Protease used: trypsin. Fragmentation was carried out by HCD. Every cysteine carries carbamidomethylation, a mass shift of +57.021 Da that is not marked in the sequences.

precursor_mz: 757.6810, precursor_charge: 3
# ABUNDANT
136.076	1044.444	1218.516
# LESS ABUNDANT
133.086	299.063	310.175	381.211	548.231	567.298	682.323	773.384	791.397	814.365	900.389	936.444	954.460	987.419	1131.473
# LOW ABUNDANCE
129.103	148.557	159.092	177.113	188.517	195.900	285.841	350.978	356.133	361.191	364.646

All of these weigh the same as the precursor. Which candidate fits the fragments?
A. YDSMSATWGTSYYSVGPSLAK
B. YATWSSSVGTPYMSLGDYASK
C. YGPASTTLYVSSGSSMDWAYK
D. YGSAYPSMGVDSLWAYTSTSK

Option C, YGPASTTLYVSSGSSMDWAYK. b and y ions that find a matching peak: 0 for A, 0 for B, 11 for C and 0 for D.

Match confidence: 99%
Annotation: y2 +YK = 310.175, y3 +A = 381.211, y4 +W = 567.298, y5 +D = 682.323, y7 +SM = 900.389, y8 +S = 987.419, y9 +G = 1044.444, y10 +S = 1131.473, y11 +S = 1218.516, b8 = 791.397, b9 +Y = 954.460, y1-H2O = 129.103, b8-H2O = 773.384, b9-H2O = 936.444, immonium Y = 136.076, immonium W = 159.092